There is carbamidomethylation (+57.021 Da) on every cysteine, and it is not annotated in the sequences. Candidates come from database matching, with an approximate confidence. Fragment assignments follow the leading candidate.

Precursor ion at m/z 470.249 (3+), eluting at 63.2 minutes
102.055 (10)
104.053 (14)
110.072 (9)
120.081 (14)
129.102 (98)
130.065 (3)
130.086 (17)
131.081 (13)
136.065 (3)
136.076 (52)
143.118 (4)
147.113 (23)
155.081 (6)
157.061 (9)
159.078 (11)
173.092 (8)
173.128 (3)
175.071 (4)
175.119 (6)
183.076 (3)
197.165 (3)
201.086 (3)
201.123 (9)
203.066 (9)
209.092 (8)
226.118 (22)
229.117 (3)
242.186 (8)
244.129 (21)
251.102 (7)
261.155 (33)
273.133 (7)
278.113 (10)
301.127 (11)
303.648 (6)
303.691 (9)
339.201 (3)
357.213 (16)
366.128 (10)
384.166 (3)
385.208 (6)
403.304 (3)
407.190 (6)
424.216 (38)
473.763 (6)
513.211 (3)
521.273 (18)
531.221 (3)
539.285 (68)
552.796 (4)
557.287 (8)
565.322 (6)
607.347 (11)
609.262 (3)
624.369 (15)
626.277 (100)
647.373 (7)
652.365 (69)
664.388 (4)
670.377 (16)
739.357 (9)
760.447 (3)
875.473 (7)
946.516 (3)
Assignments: y1 147.11 | y2 261.16 | y2²⁺ 131.08 | y3 424.22 | y5 626.28 | y6 739.36 | b2 201.09 | b5 557.29 | b6 670.38 | y1-H2O 129.10 | y1-NH3 130.09 | y2-NH3 244.13 | y3-NH3 407.19 | b2-H2O 183.08 | b5-H2O 539.29 | b6-H2O 652.37 | a1 102.06 | a2 173.09 | internal IS-CO 173.13 | internal SD-CO 175.07 | internal IS 201.12 | internal SD 203.07 | internal DL 229.12 | internal LK 242.19 | internal YN 278.11 | internal LKD 357.21 | internal SDY 366.13 | Y immonium 136.08
Suggested sequence: EALKDLISDYNK
Conf.: almost certain, 99%
Elemental formula: C62H101N15O22; Calculated mass: 1407.7246 Da; Matched intensity: 72%; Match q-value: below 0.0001; Order not shown by the fragments: E1-A2, L3-D5, S8-D9
Apparently also in the isolation window: NWTEIMSAADIEDKKK (4+), giving b2 301.13 | y3 403.30 | b4 531.22 | y5 647.37 | y8 946.52

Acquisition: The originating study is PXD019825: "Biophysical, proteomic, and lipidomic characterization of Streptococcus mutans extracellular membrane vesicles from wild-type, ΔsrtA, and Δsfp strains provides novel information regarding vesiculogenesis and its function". This one is from Streptococcus mutans serotype C. Proteins were cut into peptides with trypsin. These spectra were measured on Q Exactive HF.